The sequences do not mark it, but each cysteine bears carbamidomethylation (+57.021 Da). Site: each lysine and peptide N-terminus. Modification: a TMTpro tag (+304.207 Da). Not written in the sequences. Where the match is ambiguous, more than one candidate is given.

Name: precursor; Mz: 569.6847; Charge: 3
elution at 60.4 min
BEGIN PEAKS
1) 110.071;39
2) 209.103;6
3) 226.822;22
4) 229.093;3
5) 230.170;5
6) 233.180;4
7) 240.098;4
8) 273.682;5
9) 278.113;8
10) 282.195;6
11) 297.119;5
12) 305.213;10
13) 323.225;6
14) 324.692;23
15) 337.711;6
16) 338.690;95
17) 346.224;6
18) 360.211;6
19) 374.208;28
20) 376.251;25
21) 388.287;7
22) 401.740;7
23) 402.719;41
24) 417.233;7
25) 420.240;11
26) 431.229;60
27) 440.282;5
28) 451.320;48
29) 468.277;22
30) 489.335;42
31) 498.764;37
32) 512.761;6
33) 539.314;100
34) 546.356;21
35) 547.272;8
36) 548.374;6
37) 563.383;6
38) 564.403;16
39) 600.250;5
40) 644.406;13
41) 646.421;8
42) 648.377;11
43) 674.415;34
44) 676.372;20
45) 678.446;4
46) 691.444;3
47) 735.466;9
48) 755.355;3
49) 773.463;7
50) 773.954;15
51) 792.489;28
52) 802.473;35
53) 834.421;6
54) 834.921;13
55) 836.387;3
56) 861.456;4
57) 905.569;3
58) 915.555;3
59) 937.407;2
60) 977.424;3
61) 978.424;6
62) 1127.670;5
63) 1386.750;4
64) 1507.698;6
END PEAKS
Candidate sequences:
#1 AIGQQIGGNLK [0.99]
PTMs: only the fixed ones | Calculated mass: 1706.0336 Da | Backbone bonds with an ion: 10 of 10 | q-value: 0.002 | Protein match: Peptidyl-prolyl cis-trans isomerase (fkpA, Q6MK44) | Location: 36-46 | Protein's organism: Bdellovibrio bacteriovorus | Observed mass: 1706.032 Da | Specificity: one end was not made by the enzyme
Identified fragments: 451.320 = y1, 489.335 = b2, 802.473 = b5, 674.415 = b4, 792.489 = y5, 376.251 = b1, 546.356 = b3, 564.403 = y2, 305.213 = whole tag, 735.466 = y4, 646.421 = a4, 678.446 = y3, 229.093 = int. GGN, 905.569 = y6, 915.555 = b6

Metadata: Digest: trypsin. Mass spectrometer: Orbitrap Fusion Lumos.